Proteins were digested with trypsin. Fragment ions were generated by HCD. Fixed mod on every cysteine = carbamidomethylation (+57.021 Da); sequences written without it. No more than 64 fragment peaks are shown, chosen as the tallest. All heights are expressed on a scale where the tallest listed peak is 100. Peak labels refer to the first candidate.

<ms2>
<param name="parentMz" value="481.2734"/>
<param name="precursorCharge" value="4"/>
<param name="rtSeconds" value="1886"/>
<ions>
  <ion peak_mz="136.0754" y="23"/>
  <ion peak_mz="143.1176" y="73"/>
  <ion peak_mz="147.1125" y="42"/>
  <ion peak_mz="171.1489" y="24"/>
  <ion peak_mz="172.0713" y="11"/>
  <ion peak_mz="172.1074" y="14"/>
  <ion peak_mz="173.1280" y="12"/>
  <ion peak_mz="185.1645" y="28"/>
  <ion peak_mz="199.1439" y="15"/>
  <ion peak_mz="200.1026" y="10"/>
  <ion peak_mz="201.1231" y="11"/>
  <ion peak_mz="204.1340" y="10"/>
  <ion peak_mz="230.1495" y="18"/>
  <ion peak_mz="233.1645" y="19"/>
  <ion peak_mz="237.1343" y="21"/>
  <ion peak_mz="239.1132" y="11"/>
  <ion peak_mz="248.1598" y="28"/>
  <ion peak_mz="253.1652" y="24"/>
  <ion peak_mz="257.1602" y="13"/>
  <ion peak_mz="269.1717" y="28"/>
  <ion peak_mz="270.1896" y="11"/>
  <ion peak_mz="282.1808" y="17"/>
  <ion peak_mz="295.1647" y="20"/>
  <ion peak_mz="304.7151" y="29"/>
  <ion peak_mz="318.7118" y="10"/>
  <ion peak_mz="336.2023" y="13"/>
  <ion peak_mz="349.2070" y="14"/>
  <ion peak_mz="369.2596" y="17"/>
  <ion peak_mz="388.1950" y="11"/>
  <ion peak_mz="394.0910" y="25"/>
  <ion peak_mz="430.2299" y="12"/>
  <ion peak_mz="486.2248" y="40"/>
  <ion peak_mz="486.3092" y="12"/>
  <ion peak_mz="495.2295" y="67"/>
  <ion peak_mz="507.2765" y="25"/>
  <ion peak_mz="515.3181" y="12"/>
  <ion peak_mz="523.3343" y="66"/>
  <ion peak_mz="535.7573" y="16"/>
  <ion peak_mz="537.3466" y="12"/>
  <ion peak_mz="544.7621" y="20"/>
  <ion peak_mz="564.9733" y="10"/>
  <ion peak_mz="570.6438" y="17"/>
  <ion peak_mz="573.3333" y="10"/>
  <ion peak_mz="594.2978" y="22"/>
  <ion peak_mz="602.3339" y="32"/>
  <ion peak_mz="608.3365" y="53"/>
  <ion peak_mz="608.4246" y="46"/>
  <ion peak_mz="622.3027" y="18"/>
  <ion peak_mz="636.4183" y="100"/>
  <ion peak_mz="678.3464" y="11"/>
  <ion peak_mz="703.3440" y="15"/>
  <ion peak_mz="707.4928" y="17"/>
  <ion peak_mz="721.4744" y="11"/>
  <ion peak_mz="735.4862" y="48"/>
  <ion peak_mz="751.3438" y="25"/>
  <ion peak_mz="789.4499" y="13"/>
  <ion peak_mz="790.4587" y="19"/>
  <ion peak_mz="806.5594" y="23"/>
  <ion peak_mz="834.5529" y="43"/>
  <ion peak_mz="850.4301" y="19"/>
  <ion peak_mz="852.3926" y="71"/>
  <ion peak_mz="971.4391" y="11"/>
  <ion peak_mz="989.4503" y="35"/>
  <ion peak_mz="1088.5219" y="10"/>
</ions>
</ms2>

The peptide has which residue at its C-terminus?
K = lysine.

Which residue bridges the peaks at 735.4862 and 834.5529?
For a gap of 99.0667, the match is valine (V), with residue mass 99.0684.

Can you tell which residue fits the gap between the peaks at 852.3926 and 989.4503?
The residue matching the gap of 137.0577 is histidine (H), residue mass 137.0589.

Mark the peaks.
y1 +K at 147.1125, y2 +T at 248.1598, y3 +T at 349.2070, y5 +GT at 507.2765, y6 +D at 622.3027, y7 +E at 751.3438, y8 +T at 852.3926, y9 +H at 989.4503, y9(2+) at 495.2295, y10 +V at 1088.5219, y10(2+) at 544.7621, y11(2+) +V at 594.2978, y16(3+) at 570.6438, y17(3+) +L at 608.3365, b3 +VLR at 369.2596, b5 +PG at 523.3343, b6 +L at 636.4183, b6(2+) at 318.7118, b7 +V at 735.4862, b8 +V at 834.5529, y2-18 at 230.1495, y9-18 at 971.4391, y9-18(2+) at 486.2248, y10-18(2+) at 535.7573, b5-18(2+) at 253.1652, a2 at 185.1645, a6 at 608.4246, a7 at 707.4928, a8 at 806.5594, internal-VV-28 at 171.1489, internal-VV at 199.1439, internal-VH at 237.1343, internal-HT at 239.1132, internal-LR at 270.1896, internal-VVH at 336.2023

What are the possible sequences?
VLRPGLVVVHTEDGTTTK
Confidence: secure
Other contenders: none in contention

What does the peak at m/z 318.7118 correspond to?
Ion: b6(2+). m/z: 318.7118. Corresponds to the first 6 residues (VLRPGL), charge 2+.

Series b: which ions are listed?
b3, b5, b6, b7 and b8.